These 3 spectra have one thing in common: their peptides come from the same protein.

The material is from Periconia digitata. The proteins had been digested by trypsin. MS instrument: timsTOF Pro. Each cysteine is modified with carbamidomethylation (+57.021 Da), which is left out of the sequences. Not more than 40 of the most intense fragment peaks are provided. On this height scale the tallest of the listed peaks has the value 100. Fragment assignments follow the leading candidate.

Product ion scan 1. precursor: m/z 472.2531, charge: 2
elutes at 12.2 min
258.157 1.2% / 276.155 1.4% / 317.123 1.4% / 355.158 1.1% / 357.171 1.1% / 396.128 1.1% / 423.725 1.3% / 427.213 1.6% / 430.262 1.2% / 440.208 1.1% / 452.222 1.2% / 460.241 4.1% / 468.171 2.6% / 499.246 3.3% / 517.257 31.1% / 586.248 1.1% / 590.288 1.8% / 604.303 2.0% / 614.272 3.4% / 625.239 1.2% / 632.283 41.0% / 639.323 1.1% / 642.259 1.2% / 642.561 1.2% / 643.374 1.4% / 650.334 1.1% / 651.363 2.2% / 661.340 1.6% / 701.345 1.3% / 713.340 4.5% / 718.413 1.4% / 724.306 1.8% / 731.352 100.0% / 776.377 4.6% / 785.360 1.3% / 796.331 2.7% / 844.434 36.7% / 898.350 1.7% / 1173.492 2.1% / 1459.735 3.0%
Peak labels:
276.155: y2
357.171: y7-H2O++
460.241: y4
499.246: y5-H2O
517.257: y5
614.272: y6-H2O
632.283: y6
713.340: y7-H2O
731.352: y7
844.434: y8
Possible peptides:
- VLVDGPSEK	very high

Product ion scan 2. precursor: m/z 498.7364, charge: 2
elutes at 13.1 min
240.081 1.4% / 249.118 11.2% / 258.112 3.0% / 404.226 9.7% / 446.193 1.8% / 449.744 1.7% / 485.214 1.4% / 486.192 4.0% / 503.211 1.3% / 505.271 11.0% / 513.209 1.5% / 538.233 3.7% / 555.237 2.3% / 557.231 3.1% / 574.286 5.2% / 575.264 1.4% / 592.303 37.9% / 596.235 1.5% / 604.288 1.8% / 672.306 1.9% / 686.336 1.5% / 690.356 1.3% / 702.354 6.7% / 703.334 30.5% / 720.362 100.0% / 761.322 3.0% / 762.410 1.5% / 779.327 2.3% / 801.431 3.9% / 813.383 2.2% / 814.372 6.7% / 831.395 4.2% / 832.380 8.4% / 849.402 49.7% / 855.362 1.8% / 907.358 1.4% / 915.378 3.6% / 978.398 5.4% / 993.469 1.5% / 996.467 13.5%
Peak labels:
249.118: a2
404.226: y3
505.271: y4
574.286: y5-H2O
592.303: y5
702.354: y6-H2O
703.334: y6-NH3
720.362: y6
761.322: b6-H2O
779.327: b6
831.395: y7-H2O
832.380: y7-NH3
849.402: y7
996.467: precursor
Possible peptides:
- FEQSTWAK	very high

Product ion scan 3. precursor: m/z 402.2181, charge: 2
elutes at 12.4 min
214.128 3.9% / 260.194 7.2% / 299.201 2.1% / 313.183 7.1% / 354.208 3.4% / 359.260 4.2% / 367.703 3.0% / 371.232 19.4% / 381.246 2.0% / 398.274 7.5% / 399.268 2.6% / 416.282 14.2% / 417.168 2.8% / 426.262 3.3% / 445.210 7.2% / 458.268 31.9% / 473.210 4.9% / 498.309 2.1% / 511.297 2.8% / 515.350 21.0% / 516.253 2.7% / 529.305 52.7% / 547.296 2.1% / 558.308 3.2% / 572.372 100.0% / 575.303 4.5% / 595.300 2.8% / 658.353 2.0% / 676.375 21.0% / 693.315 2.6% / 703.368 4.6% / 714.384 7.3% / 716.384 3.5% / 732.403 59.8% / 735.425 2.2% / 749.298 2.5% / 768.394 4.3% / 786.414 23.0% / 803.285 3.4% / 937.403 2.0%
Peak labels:
260.194: y2
313.183: internal GVGV
359.260: y3
398.274: y4-H2O
416.282: y4
515.350: y5
572.372: y6
732.403: y7
Possible peptides:
- ACGVGVLK	very high

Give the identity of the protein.
Large ribosomal subunit protein eL14 domain-containing protein (PDIGIT_LOCUS1400, A0A9W4XH57).

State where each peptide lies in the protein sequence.
VLVDGPSEK (43-51), ACGVGVLK (77-84), FEQSTWAK (96-103).

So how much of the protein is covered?
25/144 residues (17%).